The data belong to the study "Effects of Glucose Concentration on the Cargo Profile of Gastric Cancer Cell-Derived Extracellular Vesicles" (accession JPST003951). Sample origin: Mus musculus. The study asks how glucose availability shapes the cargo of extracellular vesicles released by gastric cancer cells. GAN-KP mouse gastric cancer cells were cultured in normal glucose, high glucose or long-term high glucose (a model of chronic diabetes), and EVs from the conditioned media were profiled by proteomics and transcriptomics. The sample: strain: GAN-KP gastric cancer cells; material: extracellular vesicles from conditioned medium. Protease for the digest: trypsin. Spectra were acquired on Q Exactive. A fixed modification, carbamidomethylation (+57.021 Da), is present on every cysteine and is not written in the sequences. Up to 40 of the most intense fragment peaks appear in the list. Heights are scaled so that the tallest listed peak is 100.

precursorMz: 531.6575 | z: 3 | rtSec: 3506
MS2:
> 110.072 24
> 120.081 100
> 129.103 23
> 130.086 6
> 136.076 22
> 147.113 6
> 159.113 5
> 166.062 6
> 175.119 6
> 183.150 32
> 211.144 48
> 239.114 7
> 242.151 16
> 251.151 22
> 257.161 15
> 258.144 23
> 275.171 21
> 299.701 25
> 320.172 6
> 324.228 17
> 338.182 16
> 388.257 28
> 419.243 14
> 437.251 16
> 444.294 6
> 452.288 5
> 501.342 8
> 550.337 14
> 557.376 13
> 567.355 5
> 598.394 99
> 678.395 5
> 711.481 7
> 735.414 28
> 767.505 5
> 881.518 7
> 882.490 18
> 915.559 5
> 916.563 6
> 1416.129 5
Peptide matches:
1) IHSVLQGFIPLLQK, probability 99%
Mods: none
Formula: C76H125N19O18
Theoretical neutral mass: 1591.9450 Da
Backbone bonds with an ion: 12 of 13
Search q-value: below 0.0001
Taxon: Mus musculus
Order not fixed by the main ion series: I1-H2
Assigned peaks: immonium H 110.072; immonium F 120.081; y1-18 129.103; y1-17 130.086; y1 147.113; IP-28 internal 183.150; IP internal 211.144; LQ internal 242.151; b2 251.151; y2-18 257.161; y2-17 258.144; y2 275.171; y5^2 299.701; b3-18 320.172; IPL internal 324.228; b3 338.182; y3 388.257; b4-18 419.243; b4 437.251; PLLQ internal 452.288; y4 501.342; b5 550.337; y5 598.394; b6 678.395; y6 711.481; b7 735.414; b8 882.490; y8 915.559; y8 M+1 916.563